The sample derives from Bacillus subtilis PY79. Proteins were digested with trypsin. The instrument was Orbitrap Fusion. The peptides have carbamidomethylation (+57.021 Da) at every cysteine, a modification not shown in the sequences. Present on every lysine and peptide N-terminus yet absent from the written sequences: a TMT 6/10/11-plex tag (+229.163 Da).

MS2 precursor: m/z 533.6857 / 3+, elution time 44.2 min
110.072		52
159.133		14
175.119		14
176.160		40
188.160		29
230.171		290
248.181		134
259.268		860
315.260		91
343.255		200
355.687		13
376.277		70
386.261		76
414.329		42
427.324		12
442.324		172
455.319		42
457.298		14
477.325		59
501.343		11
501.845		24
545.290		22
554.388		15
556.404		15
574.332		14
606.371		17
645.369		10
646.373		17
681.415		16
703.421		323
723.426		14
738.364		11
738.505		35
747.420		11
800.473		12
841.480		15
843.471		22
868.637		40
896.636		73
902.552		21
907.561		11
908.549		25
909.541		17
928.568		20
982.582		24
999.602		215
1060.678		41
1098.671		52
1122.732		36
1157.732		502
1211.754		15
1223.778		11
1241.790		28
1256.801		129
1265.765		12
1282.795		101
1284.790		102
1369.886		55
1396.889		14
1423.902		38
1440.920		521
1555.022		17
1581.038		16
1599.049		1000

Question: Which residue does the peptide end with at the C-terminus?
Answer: K, lysine.

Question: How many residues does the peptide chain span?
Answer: Residue count: 8.

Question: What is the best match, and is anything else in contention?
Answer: LVPKPETK
Estimated probability: 99%

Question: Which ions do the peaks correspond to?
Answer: 376.277 y1 | 477.325 y2 | 606.371 y3 | 703.421 y4 | 1060.678 y5 | 1157.732 y6 | 1256.801 y7 | 343.255 b1 | 442.324 b2 | 896.636 b4 | 1122.732 b6 | 1223.778 b7 | 315.260 a1 | 414.329 a2 | 868.637 a4 | 1599.049 precursor | 554.388 int. VPK | 681.415 int. PKPE | 230.171 tag ion

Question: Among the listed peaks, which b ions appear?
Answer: b1, b2, b4, b6 and b7.

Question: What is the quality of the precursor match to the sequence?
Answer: The error is -1.4 ppm, given a calculated m/z of 533.6865.

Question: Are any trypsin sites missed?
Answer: None present.